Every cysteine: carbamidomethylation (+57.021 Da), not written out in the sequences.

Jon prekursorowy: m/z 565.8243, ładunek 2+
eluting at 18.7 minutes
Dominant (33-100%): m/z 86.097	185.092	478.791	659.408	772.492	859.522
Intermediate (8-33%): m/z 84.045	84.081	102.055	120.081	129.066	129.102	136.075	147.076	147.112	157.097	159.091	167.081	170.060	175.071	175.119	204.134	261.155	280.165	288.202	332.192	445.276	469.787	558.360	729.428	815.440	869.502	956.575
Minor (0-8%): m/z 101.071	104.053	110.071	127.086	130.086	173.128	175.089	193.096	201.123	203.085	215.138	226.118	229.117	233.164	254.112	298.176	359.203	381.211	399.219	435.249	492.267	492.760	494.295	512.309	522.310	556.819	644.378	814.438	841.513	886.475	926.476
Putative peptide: SSPSLTILAGGK, probability 0.99
Modifications: none; Chemical formula: C49H87N13O17; Monoisotopic mass: 1129.6343 Da; Share of listed intensity explained: 74%; Bonds covered: 11 of 11
Peak identities:
mz,ion
84.081,Imm-K-NH3
86.097,Imm-L/I
101.071,internal AG-CO
129.066,internal AG
129.102,y1-H2O
130.086,y1-NH3
147.076,a2
147.112,y1
157.097,internal SP-CO
167.081,internal SP-H2O
173.128,internal SL-CO
175.071,b2
185.092,internal SP
201.123,internal SL
204.134,y2
215.138,internal LT
254.112,b3-H2O
261.155,y3
280.165,internal PSL-H2O
298.176,internal PSL
332.192,y4
445.276,y5
469.787,y10-H2O²⁺
478.791,y10²⁺
512.309,internal PSLTI
522.310,y11²⁺
556.819,prec-H2O²⁺
558.360,y6
659.408,y7
772.492,y8
841.513,y9-H2O
859.522,y9
956.575,y10

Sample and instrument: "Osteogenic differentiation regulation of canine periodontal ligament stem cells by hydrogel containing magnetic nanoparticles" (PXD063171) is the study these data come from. Derived from Canis lupus lupus. The sample: material: periodontal ligament stem cells. The proteins underwent trypsin digestion. Measured on Q Exactive.